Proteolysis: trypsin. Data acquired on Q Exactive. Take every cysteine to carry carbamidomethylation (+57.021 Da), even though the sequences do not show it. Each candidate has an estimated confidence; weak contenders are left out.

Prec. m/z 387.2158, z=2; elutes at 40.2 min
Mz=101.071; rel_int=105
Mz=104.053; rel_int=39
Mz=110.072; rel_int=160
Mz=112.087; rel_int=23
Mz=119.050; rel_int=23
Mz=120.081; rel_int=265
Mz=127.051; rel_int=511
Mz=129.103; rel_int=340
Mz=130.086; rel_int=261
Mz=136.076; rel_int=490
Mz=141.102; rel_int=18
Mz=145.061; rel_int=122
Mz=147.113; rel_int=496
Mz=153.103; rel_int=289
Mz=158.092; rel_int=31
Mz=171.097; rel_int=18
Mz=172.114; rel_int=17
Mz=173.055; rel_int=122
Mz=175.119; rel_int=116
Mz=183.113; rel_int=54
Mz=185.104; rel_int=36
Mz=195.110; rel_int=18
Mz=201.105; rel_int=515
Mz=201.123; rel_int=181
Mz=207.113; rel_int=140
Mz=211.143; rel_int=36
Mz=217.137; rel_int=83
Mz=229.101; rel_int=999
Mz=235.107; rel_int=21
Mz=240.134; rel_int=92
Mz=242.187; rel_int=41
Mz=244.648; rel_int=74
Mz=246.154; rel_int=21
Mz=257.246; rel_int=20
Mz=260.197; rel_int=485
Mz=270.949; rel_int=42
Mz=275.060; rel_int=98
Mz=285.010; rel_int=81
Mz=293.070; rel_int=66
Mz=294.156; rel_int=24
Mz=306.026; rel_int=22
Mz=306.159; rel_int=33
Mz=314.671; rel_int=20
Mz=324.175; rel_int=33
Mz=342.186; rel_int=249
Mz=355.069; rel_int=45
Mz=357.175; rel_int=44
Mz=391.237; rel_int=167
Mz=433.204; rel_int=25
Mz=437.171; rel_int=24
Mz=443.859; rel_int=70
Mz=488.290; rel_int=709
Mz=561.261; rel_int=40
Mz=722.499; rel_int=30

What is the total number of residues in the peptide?
The peptide is 7 residues long.

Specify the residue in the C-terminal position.
K, lysine.

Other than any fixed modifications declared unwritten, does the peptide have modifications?
Modifications to report: none.

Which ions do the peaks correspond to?
147.113 is y1 +K, 260.197 is y2 +I, 391.237 is y3 +M, 488.290 is y4 +P, 244.648 is y4 2+, 173.055 is b2 +GD, 129.103 is y1-H2O, 130.086 is y1-NH3, 242.187 is y2-H2O, 145.061 is a2, 342.186 is internal LPM, 104.053 is imm. M

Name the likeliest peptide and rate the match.
GDLPMIK [0.98]

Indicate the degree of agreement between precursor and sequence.
With a calculated m/z of 387.2149, the error comes to +2.2 ppm.

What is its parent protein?
Ankyrin repeat domain-containing protein (FUT82_07645, A0AAE6IT85, Treponema phagedenis), residues 254 to 260 (not unique: other genes encoding it, 1).

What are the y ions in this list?
y1, y2, y3 and y4.